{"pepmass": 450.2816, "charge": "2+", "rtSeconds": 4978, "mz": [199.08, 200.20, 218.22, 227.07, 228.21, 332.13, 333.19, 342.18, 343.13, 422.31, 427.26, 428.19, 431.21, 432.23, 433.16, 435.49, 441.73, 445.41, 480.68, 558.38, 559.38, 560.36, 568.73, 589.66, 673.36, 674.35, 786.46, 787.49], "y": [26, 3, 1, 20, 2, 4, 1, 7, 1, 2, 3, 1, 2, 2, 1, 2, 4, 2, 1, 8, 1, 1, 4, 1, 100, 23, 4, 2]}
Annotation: y3 = 332.13 | y5 = 558.38 | y6 = 673.36 | y7 = 786.46 | b2 = 227.07 | b3 = 342.18 | a2 = 199.08 | y5 13C = 559.38 | y6 13C = 674.35 | y7 13C = 787.49
Top candidate: LLDLLNAK [0.99]
Modified residues: none; Elemental formula: C41H74N10O12; Monoisotopic mass: 898.5488 Da; Share of listed intensity explained: 85%; From protein: Histidine ammonia-lyase (hutH, A0A7V9Z9Q0); Order not shown by the fragments: N6-K8

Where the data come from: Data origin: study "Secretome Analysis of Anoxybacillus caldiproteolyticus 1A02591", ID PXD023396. This one is from Thermaerobacillus caldiproteolyticus. Sample conditions: strain: 1A02591; material: culture supernatant (secretome); medium: casein medium (0.3% casein, 0.2% yeast extract, artificial seawater, pH 7.5); time: 12 h growth at 55°C; extract: TCA/acetone precipitated proteins, trypsin digest; genome: JAEILW000000000. The sample was digested using trypsin. The peptide ions were fragmented by CID; the mass spectrometer was LTQ Orbitrap Elite. Fragment masses are of low resolution, good to about 0.5 m/z.